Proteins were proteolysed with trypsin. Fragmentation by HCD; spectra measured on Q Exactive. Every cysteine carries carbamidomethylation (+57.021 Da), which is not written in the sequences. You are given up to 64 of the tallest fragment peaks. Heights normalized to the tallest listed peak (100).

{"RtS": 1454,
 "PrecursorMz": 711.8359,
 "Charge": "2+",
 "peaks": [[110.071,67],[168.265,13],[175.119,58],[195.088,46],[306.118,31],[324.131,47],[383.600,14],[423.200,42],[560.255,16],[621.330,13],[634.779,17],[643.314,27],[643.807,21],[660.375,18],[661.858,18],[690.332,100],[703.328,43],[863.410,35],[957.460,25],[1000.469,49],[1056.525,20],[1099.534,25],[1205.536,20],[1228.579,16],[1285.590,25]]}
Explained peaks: 175.119 is y1 | 863.410 is y7 | 1000.469 is y8 | 1099.534 is y9 | 1228.579 is y10 | 1285.590 is y11 | 643.314 is y11 2+ | 195.088 is b2 | 324.131 is b3 | 423.200 is b4 | 560.255 is b5 | 306.118 is b3-H2O | 703.328 is precursor-NH3 2+ | 110.071 is imm. H
Best hit: HGEVHCGTNVR[Deamidated]R (confidence 99%)
Calculated mass: 1421.6582 Da | Explained intensity: 66% | Precursor neutral mass: 1421.657 Da | Residues whose order the peaks leave open: C6-R11